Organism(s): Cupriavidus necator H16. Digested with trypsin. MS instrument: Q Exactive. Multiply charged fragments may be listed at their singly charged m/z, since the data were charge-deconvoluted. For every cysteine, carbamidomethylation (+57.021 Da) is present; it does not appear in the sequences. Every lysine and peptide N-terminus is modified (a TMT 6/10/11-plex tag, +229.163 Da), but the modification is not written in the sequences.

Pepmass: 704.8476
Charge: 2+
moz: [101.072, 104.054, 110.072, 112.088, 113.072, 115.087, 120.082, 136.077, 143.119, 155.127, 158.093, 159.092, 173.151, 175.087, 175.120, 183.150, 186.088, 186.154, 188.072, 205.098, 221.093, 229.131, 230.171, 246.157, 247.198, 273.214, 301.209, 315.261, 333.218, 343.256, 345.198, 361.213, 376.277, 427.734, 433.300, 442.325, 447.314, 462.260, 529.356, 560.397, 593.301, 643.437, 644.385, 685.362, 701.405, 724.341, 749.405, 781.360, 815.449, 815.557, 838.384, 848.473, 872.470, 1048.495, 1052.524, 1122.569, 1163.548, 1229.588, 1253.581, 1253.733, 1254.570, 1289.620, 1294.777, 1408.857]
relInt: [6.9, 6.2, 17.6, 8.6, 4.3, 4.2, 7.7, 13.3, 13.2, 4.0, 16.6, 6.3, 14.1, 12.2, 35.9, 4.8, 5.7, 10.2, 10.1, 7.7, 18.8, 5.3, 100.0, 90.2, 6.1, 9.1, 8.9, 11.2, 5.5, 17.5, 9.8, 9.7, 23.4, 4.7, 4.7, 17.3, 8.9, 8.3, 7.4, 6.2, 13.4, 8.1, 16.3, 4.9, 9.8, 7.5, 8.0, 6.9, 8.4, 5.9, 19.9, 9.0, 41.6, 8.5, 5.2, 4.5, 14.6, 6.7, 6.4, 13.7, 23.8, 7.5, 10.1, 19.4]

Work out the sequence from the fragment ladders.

The 2+ precursor ion, m/z 704.8476, has neutral mass 1407.681 Da.

The y series goes from the C-terminus, and its starting value is water plus a proton (19.018):
y1 175.120: +156.102 = R
y2 246.157: +71.037 = A
y? 685.362: +439.205 = a gap, left open
y? 1048.495: +363.133 = a gap, left open
Gap between the last y ion and the whole peptide (MH+): 360.19 = M with the terminal +229.16

Series: b; read from: N-terminus; start: a proton (1.007):
b1 361.213: +360.206 = M with the terminal +229.16
b2 462.260: +101.047 = T
b3 593.301: +131.041 = M
b4 724.341: +131.040 = M
b5 781.360: +57.019 = G
b6 838.384: +57.024 = G
b? 1163.548: +325.164 = a gap, left open
From the last b ion to the whole peptide (MH+, less water): 227.13 = possibly A + R, or L/I + N, or Q + V (order not shown)

That gives MTMMGG(325.164 Da)AR; these steps do not settle the rest.

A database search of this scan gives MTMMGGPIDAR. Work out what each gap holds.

The gap of 325.164 is PID, calculated 325.164.
The peptide's calculated mass is 1407.688 Da.

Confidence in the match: 90%
Matched peaks:
104.054,imm M
112.088,imm R-NH3
158.093,y(1)-NH3+
175.120,y(1)+
229.131,y(2)-NH3+
230.171,intact tag
246.157,y(2)+
333.218,a(1)+
361.213,b(1)+
462.260,b(2)+
593.301,b(3)+
685.362,y(7)+
724.341,b(4)+
781.360,b(5)+
838.384,b(6)+
1048.495,y(10)+
1163.548,b(9)+